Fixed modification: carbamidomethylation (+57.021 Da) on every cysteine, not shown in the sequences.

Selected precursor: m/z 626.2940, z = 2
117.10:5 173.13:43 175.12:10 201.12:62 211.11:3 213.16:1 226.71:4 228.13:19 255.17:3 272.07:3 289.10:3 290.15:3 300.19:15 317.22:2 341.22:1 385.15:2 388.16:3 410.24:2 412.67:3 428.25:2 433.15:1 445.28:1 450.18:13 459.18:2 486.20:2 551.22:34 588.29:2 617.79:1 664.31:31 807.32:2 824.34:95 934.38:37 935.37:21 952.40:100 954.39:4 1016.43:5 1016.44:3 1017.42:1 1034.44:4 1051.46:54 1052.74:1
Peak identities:
y1: 175.12
y2: 290.15
y3: 450.18
y4: 551.22
y5: 664.31
y6: 824.34
y6^2: 412.67
y7: 952.40
y8: 1051.46
b2: 201.12
b3: 300.19
b4: 428.25
b5: 588.29
y3-17: 433.15
y6-17: 807.32
y7-18: 934.38
y7-17: 935.37
y8-17: 1034.44
b4-18: 410.24
a2: 173.13
internal LV: 213.16
internal VQ: 228.13
internal QC: 289.10
internal LVQ: 341.22
internal VQC: 388.16
Possible identities: {"SLVQCLTCDR": 0.99}
Mass error: -1.0 ppm
Matched intensity: 93%
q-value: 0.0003
Taxon: Homo sapiens
Observed mass: 1250.573 Da
Termini: one end was not made by the enzyme
Stretches of unproven order: S1-L2

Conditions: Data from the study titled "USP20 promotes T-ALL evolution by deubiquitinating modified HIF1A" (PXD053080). Organism(s): Homo sapiens. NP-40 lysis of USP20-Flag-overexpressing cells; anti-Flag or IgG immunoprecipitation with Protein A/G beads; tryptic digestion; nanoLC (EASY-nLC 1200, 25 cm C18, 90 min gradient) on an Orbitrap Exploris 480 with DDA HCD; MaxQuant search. Conditions of this sample: material: cell lysate immunoprecipitate; genotype: USP20-Flag overexpression; treatment: anti-Flag (USP20-Flag) pull-down. Enzyme used for proteolysis: trypsin. Spectrometer: Orbitrap Exploris 480. Peaks come from MaxQuant's processed lists, in which most multiply charged fragments are given as 1+.